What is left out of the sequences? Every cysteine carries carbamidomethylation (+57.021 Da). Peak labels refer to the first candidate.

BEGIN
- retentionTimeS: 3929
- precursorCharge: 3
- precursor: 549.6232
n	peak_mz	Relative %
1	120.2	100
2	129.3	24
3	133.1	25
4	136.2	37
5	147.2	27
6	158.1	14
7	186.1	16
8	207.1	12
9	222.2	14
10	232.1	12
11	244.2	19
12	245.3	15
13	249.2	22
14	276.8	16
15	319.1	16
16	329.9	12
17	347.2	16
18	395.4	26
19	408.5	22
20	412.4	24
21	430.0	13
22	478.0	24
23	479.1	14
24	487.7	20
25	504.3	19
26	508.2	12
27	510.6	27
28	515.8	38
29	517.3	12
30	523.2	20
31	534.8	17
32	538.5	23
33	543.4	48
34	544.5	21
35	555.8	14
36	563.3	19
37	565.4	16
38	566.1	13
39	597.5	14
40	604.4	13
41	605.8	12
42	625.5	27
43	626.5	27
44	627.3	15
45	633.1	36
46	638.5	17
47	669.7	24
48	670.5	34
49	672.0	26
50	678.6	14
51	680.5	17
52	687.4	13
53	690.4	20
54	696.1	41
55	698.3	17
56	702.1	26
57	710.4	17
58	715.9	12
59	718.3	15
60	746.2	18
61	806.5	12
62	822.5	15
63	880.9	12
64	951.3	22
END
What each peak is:
| m/z | ion |
|---|---|
| 120.2 | F immonium |
| 136.2 | Y immonium |
| 147.2 | y1 |
| 158.1 | b3²⁺ |
| 244.2 | b2 |
| 565.4 | y5 |
| 625.5 | b5 |
| 678.6 | y6 |
| 746.2 | y13²⁺ |
| 806.5 | y7 |
Best candidate: RSAYFTDQLYAALK - 0.95
Modified residues: none; Formula: C76H115N19O22; Monoisotopic mass: 1645.8464 Da

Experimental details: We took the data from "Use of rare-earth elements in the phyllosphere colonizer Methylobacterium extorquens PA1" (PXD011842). Source species: Methylorubrum extorquens PA1. The sample: strain: PA1; material: bacterial cells; setting: in planta (Arabidopsis thaliana phyllosphere). Digestion of the proteins employed trypsin. For these measurements the instrument was Orbitrap Fusion and fragmentation was done by HCD. The fragment scans are low resolution (about ±0.5 m/z).